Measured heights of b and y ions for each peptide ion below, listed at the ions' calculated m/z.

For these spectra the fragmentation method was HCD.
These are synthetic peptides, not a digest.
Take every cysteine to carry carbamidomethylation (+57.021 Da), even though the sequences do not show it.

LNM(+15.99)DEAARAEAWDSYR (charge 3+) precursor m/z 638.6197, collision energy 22
mass=228.134, i=27, ann=b2
mass=375.170, i=8, ann=b3
mass=399.182, i=6, ann=y6^2+
mass=425.214, i=6, ann=y3
mass=459.211, i=3, ann=b8^2+
mass=490.197, i=3, ann=b4
mass=494.729, i=3, ann=b9^2+
mass=540.241, i=8, ann=y4
mass=559.251, i=12, ann=b10^2+
mass=577.273, i=12, ann=y9^2+
mass=594.769, i=14, ann=b11^2+
mass=612.791, i=11, ann=y10^2+
mass=648.310, i=21, ann=y11^2+
mass=712.831, i=19, ann=y12^2+
mass=726.321, i=14, ann=y5
mass=745.322, i=6, ann=b13^2+
mass=770.345, i=41, ann=y13^2+
mass=797.358, i=13, ann=y6
mass=843.862, i=100, ann=y14^2+
mass=900.884, i=27, ann=y15^2+
mass=997.437, i=2, ann=y8

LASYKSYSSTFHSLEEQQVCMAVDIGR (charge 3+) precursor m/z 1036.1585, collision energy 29
mass=175.119, i=60, ann=y1
mass=185.128, i=26, ann=b2
mass=232.140, i=21, ann=y2
mass=272.160, i=31, ann=b3
mass=345.224, i=75, ann=y3
mass=460.251, i=26, ann=y4
mass=630.357, i=39, ann=y6
mass=730.346, i=17, ann=b13^2+
mass=761.397, i=20, ann=y7
mass=851.410, i=17, ann=b15^2+
mass=915.931, i=20, ann=b16^2+
mass=921.428, i=100, ann=y8
mass=936.441, i=20, ann=y16^2+
mass=979.960, i=19, ann=b17^2+
mass=1020.497, i=67, ann=y9
mass=1043.990, i=41, ann=b18^2+
mass=1093.524, i=14, ann=b19^2+
mass=1147.531, i=27, ann=y20^2+
mass=1148.555, i=51, ann=y10
mass=1173.539, i=16, ann=b20^2+
mass=1235.594, i=19, ann=b11
mass=1272.578, i=46, ann=y22^2+
mass=1276.614, i=23, ann=y11
mass=1372.653, i=16, ann=b12
mass=1405.656, i=18, ann=y12
mass=1534.699, i=20, ann=y13
mass=1647.783, i=14, ann=y14
mass=1734.815, i=33, ann=y15

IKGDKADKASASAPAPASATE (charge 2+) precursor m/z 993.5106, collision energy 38
mass=148.060, i=13, ann=y1
mass=242.186, i=11, ann=b2
mass=249.108, i=51, ann=y2
mass=299.208, i=4, ann=b3
mass=320.145, i=4, ann=y3
mass=407.177, i=6, ann=y4
mass=414.235, i=17, ann=b4
mass=542.330, i=12, ann=b5
mass=575.267, i=100, ann=y6
mass=613.367, i=19, ann=b6
mass=622.336, i=12, ann=b13^2+
mass=646.304, i=6, ann=y7
mass=670.862, i=4, ann=b14^2+
mass=706.381, i=8, ann=b15^2+
mass=728.394, i=28, ann=b7
mass=743.357, i=17, ann=y8
mass=754.907, i=6, ann=b16^2+
mass=844.410, i=9, ann=y18^2+
mass=856.489, i=10, ann=b8
mass=927.526, i=13, ann=b9
mass=1014.558, i=9, ann=b10
mass=1085.595, i=13, ann=b11
mass=1172.627, i=17, ann=b12
mass=1243.664, i=31, ann=b13
mass=1340.717, i=7, ann=b14
mass=1411.754, i=21, ann=b15

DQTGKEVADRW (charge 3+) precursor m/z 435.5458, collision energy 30
mass=205.097, i=4, ann=y1
mass=244.093, i=26, ann=b2
mass=274.135, i=5, ann=y4^2+
mass=323.669, i=1, ann=y5^2+
mass=330.153, i=2, ann=b6^2+
mass=345.140, i=2, ann=b3
mass=361.198, i=20, ann=y2
mass=402.162, i=1, ann=b4
mass=452.238, i=15, ann=y7^2+
mass=476.225, i=36, ann=y3
mass=480.749, i=20, ann=y8^2+
mass=530.257, i=3, ann=b5
mass=531.272, i=48, ann=y9^2+
mass=547.262, i=100, ann=y4
mass=550.770, i=1, ann=b10^2+
mass=595.302, i=1, ann=y10^2+
mass=646.331, i=37, ann=y5
mass=659.299, i=12, ann=b6
mass=758.368, i=3, ann=b7
mass=775.373, i=37, ann=y6
mass=903.468, i=2, ann=y7
mass=960.490, i=1, ann=y8

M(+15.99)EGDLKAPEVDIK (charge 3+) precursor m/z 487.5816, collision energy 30
mass=147.113, i=33, ann=y1
mass=260.197, i=100, ann=y2
mass=277.085, i=13, ann=b2
mass=334.107, i=3, ann=b3
mass=350.697, i=37, ann=y6^2+
mass=375.224, i=9, ann=y3
mass=386.216, i=9, ann=y7^2+
mass=449.134, i=21, ann=b4
mass=450.263, i=14, ann=y8^2+
mass=474.292, i=16, ann=y4
mass=506.806, i=12, ann=y9^2+
mass=562.218, i=9, ann=b5
mass=592.830, i=17, ann=y11^2+
mass=603.335, i=19, ann=y5
mass=657.351, i=7, ann=y12^2+
mass=700.388, i=69, ann=y6
mass=761.350, i=5, ann=b7
mass=771.425, i=37, ann=y7
mass=899.520, i=4, ann=y8
mass=987.445, i=1, ann=b9

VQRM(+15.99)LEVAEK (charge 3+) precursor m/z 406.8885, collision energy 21
mass=147.113, i=8, ann=y1
mass=192.621, i=1, ann=b3^2+
mass=223.634, i=3, ann=y4^2+
mass=228.134, i=7, ann=b2
mass=266.139, i=4, ann=b4^2+
mass=276.155, i=4, ann=y2
mass=322.681, i=7, ann=b5^2+
mass=344.697, i=1, ann=y6^2+
mass=347.193, i=13, ann=y3
mass=384.235, i=1, ann=b3
mass=387.202, i=22, ann=b6^2+
mass=436.737, i=4, ann=b7^2+
mass=446.261, i=34, ann=y4
mass=472.255, i=1, ann=b8^2+
mass=496.266, i=53, ann=y8^2+
mass=531.271, i=3, ann=b4
mass=560.295, i=100, ann=y9^2+
mass=575.304, i=14, ann=y5
mass=644.355, i=4, ann=b5
mass=688.388, i=3, ann=y6
mass=773.397, i=6, ann=b6
mass=835.423, i=1, ann=y7
mass=872.466, i=1, ann=b7
mass=943.503, i=1, ann=b8

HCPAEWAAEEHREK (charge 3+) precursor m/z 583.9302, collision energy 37
mass=147.113, i=5, ann=y1
mass=276.155, i=4, ann=y2
mass=285.161, i=9, ann=y4^2+
mass=298.097, i=100, ann=b2
mass=349.683, i=2, ann=y5^2+
mass=391.158, i=5, ann=b6^2+
mass=395.150, i=2, ann=b3
mass=414.204, i=2, ann=y6^2+
mass=426.677, i=2, ann=b7^2+
mass=432.257, i=14, ann=y3
mass=449.723, i=15, ann=y7^2+
mass=466.187, i=15, ann=b4
mass=485.241, i=10, ann=y8^2+
mass=569.315, i=50, ann=y4
mass=578.281, i=7, ann=y9^2+
mass=595.229, i=58, ann=b5
mass=642.802, i=4, ann=y10^2+
mass=678.321, i=10, ann=y11^2+
mass=698.358, i=33, ann=y5
mass=726.847, i=22, ann=y12^2+
mass=781.309, i=24, ann=b6
mass=806.862, i=3, ann=y13^2+
mass=827.401, i=43, ann=y6
mass=852.346, i=12, ann=b7
mass=898.438, i=76, ann=y7
mass=923.383, i=3, ann=b8
mass=969.475, i=58, ann=y8
mass=1155.554, i=30, ann=y9
mass=1284.597, i=16, ann=y10
mass=1355.634, i=10, ann=y11

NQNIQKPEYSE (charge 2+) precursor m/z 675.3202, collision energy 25
mass=148.060, i=16, ann=y1
mass=235.092, i=67, ann=y2
mass=243.109, i=100, ann=b2
mass=357.152, i=50, ann=b3
mass=398.156, i=17, ann=y3
mass=470.236, i=54, ann=b4
mass=476.746, i=3, ann=b8^2+
mass=497.248, i=1, ann=y8^2+
mass=527.198, i=2, ann=y4
mass=554.269, i=1, ann=y9^2+
mass=558.278, i=9, ann=b9^2+
mass=598.294, i=24, ann=b5
mass=601.794, i=13, ann=b10^2+
mass=618.299, i=8, ann=y10^2+
mass=624.251, i=59, ann=y5
mass=726.389, i=9, ann=b6
mass=752.346, i=51, ann=y6
mass=823.442, i=1, ann=b7
mass=880.405, i=56, ann=y7
mass=952.485, i=13, ann=b8
mass=993.489, i=30, ann=y8
mass=1107.532, i=69, ann=y9
mass=1115.548, i=21, ann=b9
mass=1202.580, i=4, ann=b10